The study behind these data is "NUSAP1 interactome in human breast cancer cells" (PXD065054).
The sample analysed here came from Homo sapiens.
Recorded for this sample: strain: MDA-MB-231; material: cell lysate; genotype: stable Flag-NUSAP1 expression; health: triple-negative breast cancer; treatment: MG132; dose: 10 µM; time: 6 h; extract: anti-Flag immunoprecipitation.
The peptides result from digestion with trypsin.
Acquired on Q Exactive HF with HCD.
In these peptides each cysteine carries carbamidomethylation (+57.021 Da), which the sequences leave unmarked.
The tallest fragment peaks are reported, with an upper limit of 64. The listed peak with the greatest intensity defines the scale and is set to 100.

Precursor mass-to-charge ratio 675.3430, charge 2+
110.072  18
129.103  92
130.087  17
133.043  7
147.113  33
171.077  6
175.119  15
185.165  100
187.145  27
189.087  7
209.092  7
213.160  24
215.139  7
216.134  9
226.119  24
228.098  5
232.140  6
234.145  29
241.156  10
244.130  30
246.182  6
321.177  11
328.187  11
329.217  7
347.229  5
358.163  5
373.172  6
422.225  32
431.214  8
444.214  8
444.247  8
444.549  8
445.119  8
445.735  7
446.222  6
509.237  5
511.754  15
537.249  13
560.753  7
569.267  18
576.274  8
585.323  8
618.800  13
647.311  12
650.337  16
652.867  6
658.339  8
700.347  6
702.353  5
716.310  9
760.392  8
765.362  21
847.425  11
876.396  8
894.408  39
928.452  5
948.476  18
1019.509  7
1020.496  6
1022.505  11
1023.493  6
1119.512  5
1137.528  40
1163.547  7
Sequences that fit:
#1 LVDKEDIDTSSK (99%)
Modifications: none | Chemical formula: C56H96N14O24 | Calculated mass: 1348.6722 Da | Cleavages seen: 11 of 11 | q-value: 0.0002 | Protein: RNA-binding protein 6 (RBM6, P78332) | Location: 1043-1054 | Residues the ladder does not order: none
Fragment ions: 147.113 is y1 | 234.145 is y2 | 321.177 is y3 | 422.225 is y4 | 537.249 is y5 | 650.337 is y6 | 765.362 is y7 | 894.408 is y8 | 1022.505 is y9 | 511.754 is y9++ | 1137.528 is y10 | 569.267 is y10++ | 618.800 is y11++ | 213.160 is b2 | 328.187 is b3 | 585.323 is b5 | 700.347 is b6 | 129.103 is y1-H2O | 130.087 is y1-NH3 | 216.134 is y2-H2O | 876.396 is y8-H2O | 1119.512 is y10-H2O | 560.753 is y10-NH3++ | 185.165 is a2 | 171.077 is internal-TS-H2O | 189.087 is internal-TS | 244.130 is internal-DK | 358.163 is internal-EDI | 373.172 is internal-DKE